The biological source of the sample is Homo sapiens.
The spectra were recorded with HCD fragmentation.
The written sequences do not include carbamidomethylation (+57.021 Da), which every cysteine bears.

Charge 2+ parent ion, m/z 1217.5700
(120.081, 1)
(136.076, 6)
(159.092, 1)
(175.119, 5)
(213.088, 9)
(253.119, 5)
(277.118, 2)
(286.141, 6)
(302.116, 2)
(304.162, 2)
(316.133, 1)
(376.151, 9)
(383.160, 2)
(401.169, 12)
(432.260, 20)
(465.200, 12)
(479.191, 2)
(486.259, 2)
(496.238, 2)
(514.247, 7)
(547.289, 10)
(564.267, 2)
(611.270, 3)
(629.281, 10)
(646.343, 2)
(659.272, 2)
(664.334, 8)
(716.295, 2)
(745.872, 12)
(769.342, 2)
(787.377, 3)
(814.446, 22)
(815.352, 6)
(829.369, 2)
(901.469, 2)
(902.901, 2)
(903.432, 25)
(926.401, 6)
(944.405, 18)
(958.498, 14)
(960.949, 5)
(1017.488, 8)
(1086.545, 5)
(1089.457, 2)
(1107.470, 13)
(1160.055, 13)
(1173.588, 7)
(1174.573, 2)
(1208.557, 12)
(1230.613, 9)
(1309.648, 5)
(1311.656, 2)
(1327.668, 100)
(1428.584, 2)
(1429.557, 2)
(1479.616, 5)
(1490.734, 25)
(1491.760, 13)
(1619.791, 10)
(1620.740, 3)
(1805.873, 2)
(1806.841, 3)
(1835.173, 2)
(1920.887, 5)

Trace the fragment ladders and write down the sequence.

Since the precursor at m/z 1217.5700 has charge 2+, its neutral mass is 2433.125 Da.

y ions: C-terminus first, starting mass water plus a proton (19.018):
y1 175.119: +156.101 = R
y2 304.162: +129.043 = E
y3 432.260: +128.098 = K
y4 547.289: +115.029 = D
y ion 814.446: +267.157 = an unassigned stretch
y ion 901.469: +87.023 = S
y ion 958.498: +57.029 = G
y ion 1086.545: +128.047 = Q
y ion 1173.588: +87.043 = S
y ion 1230.613: +57.025 = G
y ion 1327.668: +97.055 = P
y ion 1490.734: +163.066 = Y
y ion 1619.791: +129.057 = E
y ion 1805.873: +186.082 = W
y ion 1920.887: +115.014 = D
End of the y ladder to MH+: 513.25 = an unassigned stretch

b fragments, read from the N-terminus, starting with one proton (1.007):
b ion 286.141: +285.134 = a gap consistent with E + R, or V + W
b ion 401.169: +115.028 = D
b ion 514.247: +113.078 = L/I
b ion 629.281: +115.034 = D
b ion 815.352: +186.071 = W
b ion 944.405: +129.053 = E
b ion 1107.470: +163.065 = Y

From these steps alone: <285.134>DLDWEYPGSQGS<267.157>DKER. Leu and Ile weigh the same, so both are written L.

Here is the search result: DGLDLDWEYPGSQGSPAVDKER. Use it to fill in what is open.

285.134 Da is DGL, whose residues add up to 285.132.
267.157 Da is PAV, whose residues add up to 267.158.
The whole peptide comes to 2433.108 Da, against 2433.125 measured.

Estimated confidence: secure
Fragment ions: {"1327.668": "y13", "903.432": "y16^2+", "1490.734": "y14", "814.446": "y7", "432.260": "y3", "944.405": "b8", "958.498": "y9", "1160.055": "y21^2+", "1107.470": "b9", "745.872": "y14^2+", "401.169": "b4", "1208.557": "prec-18^2+", "547.289": "y4", "1619.791": "y15", "629.281": "b6", "1230.613": "y12", "664.334": "y13^2+", "1017.488": "y18^2+", "514.247": "b5", "1173.588": "y11", "815.352": "b7", "286.141": "b3", "926.401": "b8-18", "136.076": "immonium Y", "1309.648": "y13-18", "175.119": "y1", "1086.545": "y10", "960.949": "y17^2+", "1920.887": "y17", "611.270": "b6-18", "901.469": "y8", "1805.873": "y16", "486.259": "a5", "1089.457": "b9-18", "496.238": "b5-18", "302.116": "int(DW)", "383.160": "b4-18", "304.162": "y2", "316.133": "int(WE)", "159.092": "immonium W"}